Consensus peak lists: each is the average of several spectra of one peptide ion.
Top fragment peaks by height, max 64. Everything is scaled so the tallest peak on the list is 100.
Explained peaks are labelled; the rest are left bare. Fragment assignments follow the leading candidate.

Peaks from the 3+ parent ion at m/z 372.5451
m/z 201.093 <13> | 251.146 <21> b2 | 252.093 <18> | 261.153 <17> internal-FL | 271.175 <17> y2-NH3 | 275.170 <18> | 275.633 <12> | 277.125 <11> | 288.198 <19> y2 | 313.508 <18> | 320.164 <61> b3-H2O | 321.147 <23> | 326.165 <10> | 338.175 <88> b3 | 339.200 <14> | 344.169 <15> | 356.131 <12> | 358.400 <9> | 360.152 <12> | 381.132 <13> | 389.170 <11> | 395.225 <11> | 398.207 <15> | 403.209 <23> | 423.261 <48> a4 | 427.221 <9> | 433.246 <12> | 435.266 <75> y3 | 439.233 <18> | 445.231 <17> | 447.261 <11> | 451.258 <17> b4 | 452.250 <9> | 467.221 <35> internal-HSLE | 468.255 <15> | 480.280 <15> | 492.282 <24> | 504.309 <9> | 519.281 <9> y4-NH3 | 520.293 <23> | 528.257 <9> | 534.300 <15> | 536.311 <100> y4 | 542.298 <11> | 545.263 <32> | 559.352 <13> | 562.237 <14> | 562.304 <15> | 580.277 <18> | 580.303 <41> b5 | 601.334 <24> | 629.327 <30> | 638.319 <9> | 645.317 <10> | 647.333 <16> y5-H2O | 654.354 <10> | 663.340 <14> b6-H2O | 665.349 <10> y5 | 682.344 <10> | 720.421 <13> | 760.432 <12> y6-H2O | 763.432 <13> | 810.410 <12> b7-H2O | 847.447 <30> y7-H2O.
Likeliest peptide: IHSLETFLR, 99%
Modified residues: none; Share of listed intensity explained: 49%

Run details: The biological material was derived from Zea mays. Frag. method: CID.